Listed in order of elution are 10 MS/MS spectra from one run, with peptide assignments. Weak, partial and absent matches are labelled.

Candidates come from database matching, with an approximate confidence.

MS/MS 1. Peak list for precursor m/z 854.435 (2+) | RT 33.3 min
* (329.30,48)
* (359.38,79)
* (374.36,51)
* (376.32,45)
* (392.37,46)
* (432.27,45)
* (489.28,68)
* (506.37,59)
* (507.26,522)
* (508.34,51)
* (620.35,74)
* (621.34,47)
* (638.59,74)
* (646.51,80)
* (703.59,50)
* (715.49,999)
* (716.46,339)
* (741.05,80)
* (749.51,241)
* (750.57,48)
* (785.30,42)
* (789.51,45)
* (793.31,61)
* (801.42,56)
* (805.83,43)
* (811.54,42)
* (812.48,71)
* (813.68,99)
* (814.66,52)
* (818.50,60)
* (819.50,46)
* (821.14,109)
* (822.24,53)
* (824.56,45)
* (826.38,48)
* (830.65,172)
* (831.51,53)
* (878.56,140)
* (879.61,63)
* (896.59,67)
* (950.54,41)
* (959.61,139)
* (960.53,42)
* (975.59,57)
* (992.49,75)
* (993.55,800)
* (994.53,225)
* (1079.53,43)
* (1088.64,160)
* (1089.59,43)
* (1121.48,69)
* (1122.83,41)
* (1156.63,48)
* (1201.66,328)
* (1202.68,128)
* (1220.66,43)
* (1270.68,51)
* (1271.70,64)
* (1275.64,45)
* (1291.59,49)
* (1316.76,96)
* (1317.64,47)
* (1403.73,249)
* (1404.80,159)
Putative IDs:
1. (+304.21)-SDIEEN(+0.98)GAVEIAR (confidence 98%)
Identified fragments: 715.49 -> y7+ | 993.55 -> b6+ | 507.26 -> b2+ | 716.46 -> y7+ isotope | 1201.66 -> y11+ | 749.51 -> b4+ | 994.53 -> b6+ isotope | 830.65 -> y8+ | 1088.64 -> y10+ | 878.56 -> b5+ | 959.61 -> y9+ | 1316.76 -> y12+ | 359.38 -> y3+ | 620.35 -> b3+ | 812.48 -> y8-H2O+ | 489.28 -> b2-H2O+ | 879.61 -> b5+ isotope | 975.59 -> b6-H2O+ | 831.51 -> y8+ isotope | 508.34 -> b2+ isotope | 750.57 -> b4+ isotope | 1317.64 -> y12+ isotope | 392.37 -> b1+ | 1089.59 -> y10+ isotope | 1220.66 -> b9+ | 960.53 -> y9+ isotope

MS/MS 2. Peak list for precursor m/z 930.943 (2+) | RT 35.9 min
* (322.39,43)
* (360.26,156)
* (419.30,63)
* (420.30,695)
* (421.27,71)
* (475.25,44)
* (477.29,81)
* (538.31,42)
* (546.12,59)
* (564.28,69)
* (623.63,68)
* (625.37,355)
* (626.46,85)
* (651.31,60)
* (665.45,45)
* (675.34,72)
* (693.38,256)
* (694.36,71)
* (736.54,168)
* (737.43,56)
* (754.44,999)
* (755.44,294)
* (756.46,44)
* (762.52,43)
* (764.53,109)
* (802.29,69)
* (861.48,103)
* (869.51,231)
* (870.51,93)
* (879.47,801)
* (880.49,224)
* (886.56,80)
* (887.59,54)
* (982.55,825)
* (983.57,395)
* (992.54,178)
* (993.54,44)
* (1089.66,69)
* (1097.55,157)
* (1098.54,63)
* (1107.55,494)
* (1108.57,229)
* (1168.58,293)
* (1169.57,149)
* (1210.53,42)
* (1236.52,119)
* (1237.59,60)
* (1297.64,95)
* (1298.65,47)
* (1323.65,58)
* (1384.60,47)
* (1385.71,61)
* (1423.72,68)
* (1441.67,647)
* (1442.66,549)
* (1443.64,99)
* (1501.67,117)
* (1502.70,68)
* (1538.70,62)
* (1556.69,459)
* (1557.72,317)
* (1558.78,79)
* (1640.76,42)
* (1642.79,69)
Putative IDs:
1. (+304.21)-N(+0.98)GSEADIDESLYSR (confidence 98%)
Identified fragments: 754.44 -> y6+ | 982.55 -> y8+ | 879.47 -> b6+ | 420.30 -> b1+ | 1441.67 -> y13+ | 1442.66 -> y13+ isotope | 1107.55 -> b8+ | 983.57 -> y8+ isotope | 625.37 -> y5+ | 755.44 -> y6+ isotope | 1168.58 -> y10+ | 693.38 -> b4+ | 869.51 -> y7+ | 1108.57 -> b8+ isotope | 880.49 -> b6+ isotope | 992.54 -> b7+ | 736.54 -> a5+ or y6-H2O+ | 1097.55 -> y9+ | 1169.57 -> y10+ isotope | 1236.52 -> b9+ | 764.53 -> b5+ | 861.48 -> b6-H2O+ | 1297.64 -> y11+ | 870.51 -> y7+ isotope | 626.46 -> y5+ isotope | 477.29 -> b2+ | 675.34 -> b4-H2O+ | 421.27 -> b1+ isotope | 694.36 -> b4+ isotope | 1089.66 -> b8-H2O+ | 564.28 -> b3+ | 1423.72 -> y13-H2O+ | 1098.54 -> y9+ isotope | 1237.59 -> b9+ isotope | 1323.65 -> b10+ | 1298.65 -> y11+ isotope | 1384.60 -> y12+ | 665.45 -> a4+ | 993.54 -> b7+ isotope | 538.31 -> y4+

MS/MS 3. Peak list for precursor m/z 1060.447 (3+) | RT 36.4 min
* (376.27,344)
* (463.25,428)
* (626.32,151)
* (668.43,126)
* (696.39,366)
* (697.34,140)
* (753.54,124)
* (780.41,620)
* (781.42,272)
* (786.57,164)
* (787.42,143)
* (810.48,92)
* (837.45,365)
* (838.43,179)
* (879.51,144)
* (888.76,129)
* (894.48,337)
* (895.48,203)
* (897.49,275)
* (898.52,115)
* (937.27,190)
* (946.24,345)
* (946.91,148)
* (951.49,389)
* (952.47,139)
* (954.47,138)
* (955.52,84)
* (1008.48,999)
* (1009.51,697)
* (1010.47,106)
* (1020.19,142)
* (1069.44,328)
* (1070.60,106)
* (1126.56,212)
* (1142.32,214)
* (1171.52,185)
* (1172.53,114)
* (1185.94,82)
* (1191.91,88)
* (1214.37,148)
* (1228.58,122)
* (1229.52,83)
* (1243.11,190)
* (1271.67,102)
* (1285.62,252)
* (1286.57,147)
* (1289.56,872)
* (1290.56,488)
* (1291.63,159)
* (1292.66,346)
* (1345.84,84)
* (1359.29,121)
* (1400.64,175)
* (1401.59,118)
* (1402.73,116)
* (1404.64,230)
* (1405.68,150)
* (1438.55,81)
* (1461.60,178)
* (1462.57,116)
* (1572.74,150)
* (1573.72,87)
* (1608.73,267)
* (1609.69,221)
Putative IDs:
1. (+304.21)-GGGGYGGSGDGYN(+0.98)GFGNDGGYGGGGPGYSGGSR (confidence 70%)
2. anything else (confidence 30%)
Identified fragments: 1008.48 -> y12+ | 1289.56 -> b12+ | 1009.51 -> y12+ isotope | 780.41 -> y8+ | 1290.56 -> b12+ isotope | 463.25 -> y5+ | 951.49 -> y11+ | 696.39 -> b5+ | 837.45 -> y9+ | 946.24 -> y21++ | 376.27 -> y4+ | 894.48 -> y10+ | 1069.44 -> b10+ | 897.49 -> b8+ | 781.42 -> y8+ isotope | 1608.73 -> b15+ | 1285.62 -> y15+ | 1404.64 -> b13+ | 1609.69 -> b15+ isotope | 1142.32 -> y25++ | 1126.56 -> b11+ | 895.48 -> y10+ isotope | 1171.52 -> y13+ | 838.43 -> y9+ isotope | 1461.60 -> b14+ | 1400.64 -> y16+ | 786.57 -> y18++ | 626.32 -> y6+ | 1405.68 -> b13+ isotope | 1214.37 -> y27++ | 1286.57 -> y15+ isotope | 879.51 -> b8-H2O+ or y20-H2O++ | 697.34 -> b5+ isotope | 952.47 -> y11+ isotope | 954.47 -> b9+ | 888.76 -> y20++ | 668.43 -> a5+ | 753.54 -> b6+ | 1228.58 -> y14+ | 1359.29 -> b28++ | 1401.59 -> y16+ isotope | 1462.57 -> b14+ isotope | 898.52 -> b8+ isotope | 1172.53 -> y13+ isotope | 1070.60 -> b10+ isotope | 1271.67 -> b12-H2O+ | 810.48 -> b7+ | 955.52 -> b9+ isotope | 1229.52 -> y14+ isotope | 1185.94 -> y26++

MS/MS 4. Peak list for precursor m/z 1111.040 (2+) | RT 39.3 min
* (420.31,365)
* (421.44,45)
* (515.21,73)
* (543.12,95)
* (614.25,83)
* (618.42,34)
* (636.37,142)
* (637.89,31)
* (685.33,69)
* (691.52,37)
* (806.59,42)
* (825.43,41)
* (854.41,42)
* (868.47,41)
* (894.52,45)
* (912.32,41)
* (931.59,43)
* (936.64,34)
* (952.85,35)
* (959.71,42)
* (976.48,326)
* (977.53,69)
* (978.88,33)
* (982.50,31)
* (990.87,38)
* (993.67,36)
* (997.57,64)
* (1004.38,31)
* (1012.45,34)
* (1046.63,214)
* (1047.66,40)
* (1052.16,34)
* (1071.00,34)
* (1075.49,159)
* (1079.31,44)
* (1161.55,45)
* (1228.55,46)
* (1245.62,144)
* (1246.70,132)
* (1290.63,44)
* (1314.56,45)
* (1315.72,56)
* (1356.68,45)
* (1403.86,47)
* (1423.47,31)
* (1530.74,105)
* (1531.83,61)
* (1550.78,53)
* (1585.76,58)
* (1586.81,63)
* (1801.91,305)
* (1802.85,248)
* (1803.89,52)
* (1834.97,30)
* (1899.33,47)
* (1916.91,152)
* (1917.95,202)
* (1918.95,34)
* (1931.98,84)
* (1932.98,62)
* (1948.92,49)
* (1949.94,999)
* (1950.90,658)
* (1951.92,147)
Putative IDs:
1. (+304.21)-N(+0.98)SEPQDQGELFQGVDPR (confidence 98%)
Identified fragments: 1949.94 -> b15+ | 1950.90 -> b15+ isotope | 420.31 -> b1+ | 976.48 -> b6+ | 1801.91 -> y16+ | 1802.85 -> y16+ isotope | 1245.62 -> y11+ | 636.37 -> b3+ | 1246.70 -> y11+ isotope | 1931.98 -> b15-H2O+ | 614.25 -> y11-H2O++ | 977.53 -> b6+ isotope | 1586.81 -> y14+ isotope | 1585.76 -> y14+ | 1550.78 -> b11+ | 1228.55 -> y11-NH3+ | 421.44 -> b1+ isotope | 1161.55 -> b8+ | 1290.63 -> b9+ | 931.59 -> y8+ | 618.42 -> b3-H2O+ | 1834.97 -> b14+

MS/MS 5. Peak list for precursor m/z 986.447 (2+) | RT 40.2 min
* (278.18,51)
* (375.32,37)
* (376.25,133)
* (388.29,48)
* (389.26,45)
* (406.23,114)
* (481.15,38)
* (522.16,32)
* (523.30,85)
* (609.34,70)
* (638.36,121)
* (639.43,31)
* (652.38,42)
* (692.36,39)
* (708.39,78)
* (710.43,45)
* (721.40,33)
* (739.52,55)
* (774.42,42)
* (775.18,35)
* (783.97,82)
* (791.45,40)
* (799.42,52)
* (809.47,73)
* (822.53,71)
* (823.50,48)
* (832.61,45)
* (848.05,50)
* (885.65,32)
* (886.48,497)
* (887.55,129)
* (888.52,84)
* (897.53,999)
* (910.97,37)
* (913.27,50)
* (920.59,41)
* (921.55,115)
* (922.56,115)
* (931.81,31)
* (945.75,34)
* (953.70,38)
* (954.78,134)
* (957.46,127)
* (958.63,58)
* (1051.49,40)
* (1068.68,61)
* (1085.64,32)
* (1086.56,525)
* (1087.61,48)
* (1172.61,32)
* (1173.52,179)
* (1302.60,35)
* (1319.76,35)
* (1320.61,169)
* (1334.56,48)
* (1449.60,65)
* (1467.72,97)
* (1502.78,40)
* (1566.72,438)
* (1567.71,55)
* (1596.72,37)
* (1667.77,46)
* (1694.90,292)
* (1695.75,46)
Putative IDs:
1. (+304.21)-AFDTM(+15.99)VTSM(+31.99)MVQVC(+57.02) (confidence 75%)
2. (+304.21)-AFDTM(+15.99)VTSMM(+31.99)VQVC(+57.02) (confidence 10%)
The fragments leave the site open.
Identified fragments, taking the likeliest candidate: 1086.56 -> y9+ or b7+ | 886.48 -> b5+ | 1566.72 -> b11+ | 1694.90 -> b12+ | 1173.52 -> b8+ | 376.25 -> b1+ | 887.55 -> b5+ isotope | 957.46 -> a6+ | 638.36 -> b3+ | 406.23 -> y3+ | 1467.72 -> b10+ | 523.30 -> b2+ | 739.52 -> b4+ | 1567.71 -> b11+ isotope | 799.42 -> y6+ | 278.18 -> y2+ | 1334.56 -> y11+ | 1695.75 -> b12+ isotope | 1596.72 -> y13+ | 721.40 -> b4-H2O+ | 639.43 -> b3+ isotope

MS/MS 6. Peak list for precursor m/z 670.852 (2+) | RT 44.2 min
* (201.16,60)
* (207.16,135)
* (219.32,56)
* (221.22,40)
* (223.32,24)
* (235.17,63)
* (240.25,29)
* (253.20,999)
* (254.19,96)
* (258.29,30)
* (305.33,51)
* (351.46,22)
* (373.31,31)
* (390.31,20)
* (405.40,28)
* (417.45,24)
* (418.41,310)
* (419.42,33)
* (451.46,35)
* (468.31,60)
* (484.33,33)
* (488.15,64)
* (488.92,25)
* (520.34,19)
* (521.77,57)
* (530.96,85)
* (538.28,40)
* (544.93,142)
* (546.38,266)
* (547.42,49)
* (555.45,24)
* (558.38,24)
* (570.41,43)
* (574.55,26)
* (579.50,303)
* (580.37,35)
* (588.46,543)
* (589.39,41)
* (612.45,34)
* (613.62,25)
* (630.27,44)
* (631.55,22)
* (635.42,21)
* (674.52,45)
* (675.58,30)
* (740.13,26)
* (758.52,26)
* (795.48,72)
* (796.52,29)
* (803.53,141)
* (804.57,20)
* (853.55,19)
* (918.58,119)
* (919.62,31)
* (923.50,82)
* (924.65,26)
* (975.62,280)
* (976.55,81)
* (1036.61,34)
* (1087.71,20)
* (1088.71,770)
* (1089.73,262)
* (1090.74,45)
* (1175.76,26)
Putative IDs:
1. (+304.21)-LQQEDGISF (confidence 99%)
Identified fragments: 253.20 -> y2+ | 1088.71 -> b7+ | 418.41 -> b1+ | 975.62 -> b6+ | 546.38 -> b2+ | 1089.73 -> b7+ isotope | 803.53 -> b4+ | 918.58 -> b5+ | 923.50 -> y8+ | 976.55 -> b6+ isotope | 795.48 -> y7+ | 235.17 -> y2-H2O+ | 547.42 -> b2+ isotope | 674.52 -> b3+ | 538.28 -> y5+ | 419.42 -> b1+ isotope | 919.62 -> b5+ isotope | 796.52 -> y7+ isotope | 405.40 -> y4-H2O+ | 1175.76 -> b8+ | 924.65 -> y8+ isotope | 804.57 -> b4+ isotope | 390.31 -> a1+ | 520.34 -> y5-H2O+

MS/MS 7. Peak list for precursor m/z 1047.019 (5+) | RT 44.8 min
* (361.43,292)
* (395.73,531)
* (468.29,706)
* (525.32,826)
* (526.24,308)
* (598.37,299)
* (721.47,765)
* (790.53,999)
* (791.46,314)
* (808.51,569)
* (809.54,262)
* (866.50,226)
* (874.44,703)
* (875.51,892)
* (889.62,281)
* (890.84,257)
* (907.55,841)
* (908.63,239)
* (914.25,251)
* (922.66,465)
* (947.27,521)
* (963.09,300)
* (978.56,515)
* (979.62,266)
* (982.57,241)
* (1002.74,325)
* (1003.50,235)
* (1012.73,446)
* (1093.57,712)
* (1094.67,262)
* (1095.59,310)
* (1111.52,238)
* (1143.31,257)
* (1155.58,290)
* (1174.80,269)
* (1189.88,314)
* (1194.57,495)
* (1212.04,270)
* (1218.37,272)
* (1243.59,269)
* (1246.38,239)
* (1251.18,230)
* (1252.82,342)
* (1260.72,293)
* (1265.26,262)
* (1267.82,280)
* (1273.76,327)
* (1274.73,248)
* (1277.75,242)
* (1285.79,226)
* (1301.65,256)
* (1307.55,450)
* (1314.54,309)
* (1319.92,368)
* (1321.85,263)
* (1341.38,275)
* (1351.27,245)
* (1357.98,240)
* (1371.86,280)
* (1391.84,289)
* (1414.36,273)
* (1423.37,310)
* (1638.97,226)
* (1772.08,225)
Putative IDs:
1. (+304.21)-LDFILMGLTDSK(+304.21)EVQLVLSVLFLLIYM(+15.99)LTVLGNVGMILIIR (confidence 35%)
2. anything else (confidence 65%)
Identified fragments: 1260.72 -> y22++

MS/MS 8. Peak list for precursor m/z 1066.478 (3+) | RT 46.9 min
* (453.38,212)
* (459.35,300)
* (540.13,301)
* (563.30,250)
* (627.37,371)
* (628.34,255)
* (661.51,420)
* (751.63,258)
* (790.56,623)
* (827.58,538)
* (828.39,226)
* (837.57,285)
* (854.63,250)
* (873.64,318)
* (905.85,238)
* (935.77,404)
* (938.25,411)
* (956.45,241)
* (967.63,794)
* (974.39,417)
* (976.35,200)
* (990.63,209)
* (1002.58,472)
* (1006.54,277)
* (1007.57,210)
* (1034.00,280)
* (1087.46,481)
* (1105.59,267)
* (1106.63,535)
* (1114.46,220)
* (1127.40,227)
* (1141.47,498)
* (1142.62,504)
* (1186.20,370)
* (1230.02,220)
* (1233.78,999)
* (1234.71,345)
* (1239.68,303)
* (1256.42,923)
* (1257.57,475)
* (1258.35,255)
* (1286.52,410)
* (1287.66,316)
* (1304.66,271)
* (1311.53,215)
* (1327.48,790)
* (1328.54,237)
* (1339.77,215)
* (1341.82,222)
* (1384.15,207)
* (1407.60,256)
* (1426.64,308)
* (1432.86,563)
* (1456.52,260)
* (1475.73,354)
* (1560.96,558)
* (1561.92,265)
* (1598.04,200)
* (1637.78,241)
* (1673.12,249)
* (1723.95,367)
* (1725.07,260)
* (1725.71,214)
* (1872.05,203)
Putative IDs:
1. (+304.21)-QDLEDSLQAQQYFADANEAESW(+31.99)M(+15.99)R (confidence 85%)
2. anything else (confidence 15%)
Identified fragments: 1233.78 -> b8+ | 1256.42 -> y10+ | 1327.48 -> y11+ | 790.56 -> b4+ | 1432.86 -> b10+ | 1560.96 -> b11+ | 827.58 -> y6+ | 1141.47 -> y9+ | 1257.57 -> y10+ isotope | 661.51 -> b3+ | 1286.52 -> b20++ | 627.37 -> y4+ | 1186.20 -> b18++ | 1723.95 -> b12+ | 1234.71 -> b8+ isotope | 1304.66 -> b9+ | 1105.59 -> b7+ | 1561.92 -> b11+ isotope | 1725.07 -> b12+ isotope | 1637.78 -> y13+ | 956.45 -> y7+ | 1328.54 -> y11+ isotope | 828.39 -> y6+ isotope | 453.38 -> b5++

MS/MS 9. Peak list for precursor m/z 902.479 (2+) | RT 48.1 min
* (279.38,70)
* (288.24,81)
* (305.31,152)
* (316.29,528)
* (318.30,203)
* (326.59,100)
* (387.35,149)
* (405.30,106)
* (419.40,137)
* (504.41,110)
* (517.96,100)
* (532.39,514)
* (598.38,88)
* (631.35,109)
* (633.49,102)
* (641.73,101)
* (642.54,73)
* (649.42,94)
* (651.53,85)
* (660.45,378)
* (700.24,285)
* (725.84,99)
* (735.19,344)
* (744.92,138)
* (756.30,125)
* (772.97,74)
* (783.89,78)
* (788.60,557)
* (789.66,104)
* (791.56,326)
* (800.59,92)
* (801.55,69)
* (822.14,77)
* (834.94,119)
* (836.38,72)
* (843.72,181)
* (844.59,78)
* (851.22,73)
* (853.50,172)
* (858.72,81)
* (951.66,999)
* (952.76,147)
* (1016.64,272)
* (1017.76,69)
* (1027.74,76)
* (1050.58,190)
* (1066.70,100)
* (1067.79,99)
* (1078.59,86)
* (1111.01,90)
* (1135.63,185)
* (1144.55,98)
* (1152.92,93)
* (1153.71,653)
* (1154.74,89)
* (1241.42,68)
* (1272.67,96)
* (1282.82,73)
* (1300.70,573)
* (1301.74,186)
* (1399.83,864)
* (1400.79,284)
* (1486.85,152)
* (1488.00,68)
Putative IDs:
1. (+304.21)-NIQQYN(+0.98)SFVSLSV (confidence 98%)
Identified fragments: 951.66 -> b5+ | 1399.83 -> b9+ | 1153.71 -> b7+ | 1300.70 -> b8+ | 788.60 -> b4+ | 532.39 -> b2+ | 660.45 -> b3+ | 1400.79 -> b9+ isotope | 1016.64 -> y9+ | 318.30 -> y3+ | 1301.74 -> b8+ isotope | 1135.63 -> b7-H2O+ | 853.50 -> y8+ | 1486.85 -> b10+ | 387.35 -> y4-H2O+ | 952.76 -> b5+ isotope | 419.40 -> b1+ | 504.41 -> y5+ or a2+ | 405.30 -> y4+ | 789.66 -> b4+ isotope | 633.49 -> y6-H2O+ | 1066.70 -> b6+ | 1144.55 -> y10+ | 1272.67 -> y11+ | 1154.74 -> b7+ isotope | 651.53 -> y6+ | 1282.82 -> b8-H2O+ | 836.38 -> y8-NH3+ | 1017.76 -> y9+ isotope | 1488.00 -> b10+ isotope

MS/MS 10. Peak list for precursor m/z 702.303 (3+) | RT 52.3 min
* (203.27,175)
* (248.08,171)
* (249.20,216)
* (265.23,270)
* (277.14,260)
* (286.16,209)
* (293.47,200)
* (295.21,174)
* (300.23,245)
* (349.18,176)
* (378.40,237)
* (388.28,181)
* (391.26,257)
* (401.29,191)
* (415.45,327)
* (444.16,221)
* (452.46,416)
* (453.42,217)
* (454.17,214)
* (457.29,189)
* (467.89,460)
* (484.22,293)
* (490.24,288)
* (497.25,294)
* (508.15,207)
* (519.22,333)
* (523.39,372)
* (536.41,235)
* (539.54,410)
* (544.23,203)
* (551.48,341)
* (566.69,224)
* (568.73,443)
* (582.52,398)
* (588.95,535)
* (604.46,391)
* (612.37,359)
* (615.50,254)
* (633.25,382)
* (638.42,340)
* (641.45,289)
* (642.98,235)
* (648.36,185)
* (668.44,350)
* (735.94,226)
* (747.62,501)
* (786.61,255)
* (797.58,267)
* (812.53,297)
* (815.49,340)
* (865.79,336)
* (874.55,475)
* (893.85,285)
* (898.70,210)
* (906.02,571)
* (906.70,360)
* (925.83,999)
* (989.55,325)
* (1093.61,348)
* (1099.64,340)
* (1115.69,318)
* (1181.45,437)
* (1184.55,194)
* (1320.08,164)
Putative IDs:
1. (+304.21)-FAW(+31.99)AIDM(+15.99)TDEDYEF (confidence 35%)
2. anything else (confidence 65%)
Identified fragments: 925.83 -> b5+ | 906.02 -> b12++ | 452.46 -> b1+ | 523.39 -> b2+ | 815.49 -> b11-H2O++ | 812.53 -> b4+ | 295.21 -> y2+

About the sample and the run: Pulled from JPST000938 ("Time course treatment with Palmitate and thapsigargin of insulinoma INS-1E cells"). The biological source of the sample is Rattus rattus. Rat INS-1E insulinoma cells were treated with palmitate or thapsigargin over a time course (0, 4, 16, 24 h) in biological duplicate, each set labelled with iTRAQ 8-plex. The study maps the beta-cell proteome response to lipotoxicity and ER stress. Recorded for this sample: material: INS-1E insulinoma cells; strain: INS-1E. Proteolytic enzyme: trypsin. Setup: LTQ Orbitrap Velos, CID. MS2 resolution: low (0.5 m/z tolerance).